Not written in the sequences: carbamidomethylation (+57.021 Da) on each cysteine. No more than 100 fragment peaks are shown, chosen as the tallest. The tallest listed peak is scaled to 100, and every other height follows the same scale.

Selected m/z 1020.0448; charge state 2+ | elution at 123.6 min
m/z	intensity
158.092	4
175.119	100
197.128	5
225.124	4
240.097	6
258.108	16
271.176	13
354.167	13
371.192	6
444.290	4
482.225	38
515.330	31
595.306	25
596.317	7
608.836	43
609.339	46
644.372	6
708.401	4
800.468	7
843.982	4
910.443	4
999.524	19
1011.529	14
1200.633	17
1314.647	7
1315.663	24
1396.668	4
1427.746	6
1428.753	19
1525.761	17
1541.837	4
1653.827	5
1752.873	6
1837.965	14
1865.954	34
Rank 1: (pyro)-QLEQLLDSLSEREAGVIR 0.99
Modified residues: cyclisation to pyroglutamate on the N-terminus
Molecular formula: C87H147N25O31
Monoisotopic mass: 2038.0695 Da
Mass error: +2.7 ppm
Matched intensity: 73%
Bonds covered: 12 of 17
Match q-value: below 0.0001
Source protein: RNA polymerase sigma factor (NMQ05_08380, A0ACD4BAZ8)
Observed mass: 2038.075 Da
Order not fixed by the main ion series: Q1-L2, L9-E11, G15-I17
Ions assigned: {"y1": 175.12, "y4": 444.29, "y5": 515.33, "y6": 644.37, "y7": 800.47, "y11 2+": 608.84, "b2": 225.12, "b3": 354.17, "b4": 482.23, "b5": 595.31, "b6": 708.40, "b8": 910.44, "y1-NH3": 158.09, "y2-NH3": 271.18, "y9-NH3": 999.52, "y12-NH3": 1314.65, "y13-NH3": 1427.75, "a2": 197.13, "precursor-NH3 2+": 1011.53, "EQ-H2O internal": 240.10, "EQ internal": 258.11, "LEQ internal": 371.19, "y11 2+ isotope": 609.34}

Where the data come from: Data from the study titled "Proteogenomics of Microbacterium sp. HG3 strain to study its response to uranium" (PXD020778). The sample under study is from Microbacterium sp. Conditions of this sample: strain: HG3. Digestion enzyme: trypsin. The mass spectrometer was Q Exactive HF.